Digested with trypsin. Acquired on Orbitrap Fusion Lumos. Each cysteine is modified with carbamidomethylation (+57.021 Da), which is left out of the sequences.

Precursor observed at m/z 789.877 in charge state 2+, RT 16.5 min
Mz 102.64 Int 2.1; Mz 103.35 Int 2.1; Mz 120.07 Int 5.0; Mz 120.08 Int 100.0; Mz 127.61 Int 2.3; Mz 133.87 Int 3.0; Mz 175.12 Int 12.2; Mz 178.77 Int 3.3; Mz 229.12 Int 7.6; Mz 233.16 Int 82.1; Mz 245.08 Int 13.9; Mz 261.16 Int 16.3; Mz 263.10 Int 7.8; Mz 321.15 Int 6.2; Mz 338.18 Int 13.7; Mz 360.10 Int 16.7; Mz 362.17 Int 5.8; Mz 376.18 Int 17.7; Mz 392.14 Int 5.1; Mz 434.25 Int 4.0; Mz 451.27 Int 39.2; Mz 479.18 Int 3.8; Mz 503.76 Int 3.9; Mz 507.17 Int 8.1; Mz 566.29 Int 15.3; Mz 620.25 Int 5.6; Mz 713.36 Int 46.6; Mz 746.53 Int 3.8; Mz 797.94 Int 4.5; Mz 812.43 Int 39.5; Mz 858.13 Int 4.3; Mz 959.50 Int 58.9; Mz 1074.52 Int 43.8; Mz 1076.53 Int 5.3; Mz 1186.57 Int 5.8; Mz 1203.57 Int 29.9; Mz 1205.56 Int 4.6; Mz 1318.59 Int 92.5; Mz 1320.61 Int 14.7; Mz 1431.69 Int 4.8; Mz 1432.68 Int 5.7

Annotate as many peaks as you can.
mz,ion
175.12,y1
338.18,y2
451.27,y3
566.29,y4
713.36,y5
812.43,y6
959.50,y7
1074.52,y8
1203.57,y9
1318.59,y10
261.16,b2
376.18,b3
620.25,b5
321.15,y2-NH3
233.16,a2
229.12,internal LD
245.08,internal DE
263.10,internal DF
360.10,internal DED
507.17,internal DEDF
120.08,imm. F

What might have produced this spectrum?
FLDEDFVFDIYR [99%]

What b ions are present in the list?
b2, b3 and b5.

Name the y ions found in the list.
y1, y2, y3, y4, y5, y6, y7, y8, y9 and y10.

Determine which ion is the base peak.
It is imm. F at m/z 120.08: the immonium ion of phenylalanine.